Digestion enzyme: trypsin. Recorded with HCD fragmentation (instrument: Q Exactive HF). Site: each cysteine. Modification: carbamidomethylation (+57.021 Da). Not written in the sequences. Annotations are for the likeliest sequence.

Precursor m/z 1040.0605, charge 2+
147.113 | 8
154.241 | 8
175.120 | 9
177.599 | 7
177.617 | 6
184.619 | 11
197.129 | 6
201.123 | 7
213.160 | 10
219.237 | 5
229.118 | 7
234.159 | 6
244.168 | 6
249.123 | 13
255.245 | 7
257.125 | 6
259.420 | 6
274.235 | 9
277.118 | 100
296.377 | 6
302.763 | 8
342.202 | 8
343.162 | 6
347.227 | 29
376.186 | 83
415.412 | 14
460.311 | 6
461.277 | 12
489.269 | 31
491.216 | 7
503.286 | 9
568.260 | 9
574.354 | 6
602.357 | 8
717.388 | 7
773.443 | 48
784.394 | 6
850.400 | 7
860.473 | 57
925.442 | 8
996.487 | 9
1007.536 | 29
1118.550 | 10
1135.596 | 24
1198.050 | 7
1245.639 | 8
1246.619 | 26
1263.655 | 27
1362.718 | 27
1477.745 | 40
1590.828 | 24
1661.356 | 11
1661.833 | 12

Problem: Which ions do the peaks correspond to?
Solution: 147.113 -> y1+, 201.123 -> TV internal, 213.160 -> VI internal, 229.118 -> EV internal, 249.123 -> a2+, 257.125 -> QQ internal, 277.118 -> b2+, 342.202 -> EVI internal, 343.162 -> DVQ internal, 347.227 -> y3+, 376.186 -> b3+, 460.311 -> y4+, 461.277 -> a4+, 489.269 -> b4+, 602.357 -> b5+, 717.388 -> b6+, 773.443 -> y7+, 860.473 -> y8+, 1007.536 -> y9+, 1135.596 -> y10+, 1245.639 -> y11-H2O+, 1246.619 -> y11-NH3+, 1263.655 -> y11+, 1362.718 -> y12+, 1477.745 -> y13+, 1590.828 -> y14+

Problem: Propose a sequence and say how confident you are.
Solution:
1) FEVILDVQQFSPSEITVK | probable

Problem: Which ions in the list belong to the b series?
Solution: b2, b3, b4, b5 and b6.

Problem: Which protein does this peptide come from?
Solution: Protein lethal(2)essential for life (l(2)efl, P82147), residues 79 to 96.